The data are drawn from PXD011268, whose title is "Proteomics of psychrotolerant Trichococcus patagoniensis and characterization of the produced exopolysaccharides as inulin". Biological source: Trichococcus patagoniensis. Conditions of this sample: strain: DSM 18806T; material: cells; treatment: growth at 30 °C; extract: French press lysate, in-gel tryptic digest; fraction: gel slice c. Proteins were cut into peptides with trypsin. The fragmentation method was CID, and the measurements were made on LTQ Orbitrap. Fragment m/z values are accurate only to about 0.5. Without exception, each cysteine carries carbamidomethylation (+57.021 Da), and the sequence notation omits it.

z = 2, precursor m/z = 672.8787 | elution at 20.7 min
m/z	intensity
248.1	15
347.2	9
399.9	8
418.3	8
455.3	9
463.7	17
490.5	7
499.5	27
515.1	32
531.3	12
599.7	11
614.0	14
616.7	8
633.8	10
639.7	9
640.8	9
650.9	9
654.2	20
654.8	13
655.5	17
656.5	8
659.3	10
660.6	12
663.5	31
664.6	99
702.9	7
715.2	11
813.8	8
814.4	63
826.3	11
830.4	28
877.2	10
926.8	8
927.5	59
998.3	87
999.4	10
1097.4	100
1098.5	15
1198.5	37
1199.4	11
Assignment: NREDVTVIAVTK
ID confidence: 99%
Also possible: none
Modified residues: none; Chemical formula: C57H101N17O20; Calculated mass: 1343.7409 Da; Precursor mass error: +1.5 ppm; Bond coverage: 9 of 11; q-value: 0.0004; Precursor neutral mass: 1343.743 Da
Identified fragments: 248.1 is y2+, 347.2 is y3+, 399.9 is b3+, 418.3 is y4+, 515.1 is b4+, 531.3 is y5+, 599.7 is b11++, 614.0 is b5+, 663.5 is prec-H2O++, 664.6 is prec-NH3++, 715.2 is b6+, 814.4 is b7+, 830.4 is y8+, 927.5 is b8+, 998.3 is b9+, 999.4 is b9+ iso1, 1097.4 is b10+, 1098.5 is b10+ iso1, 1198.5 is b11+, 1199.4 is b11+ iso1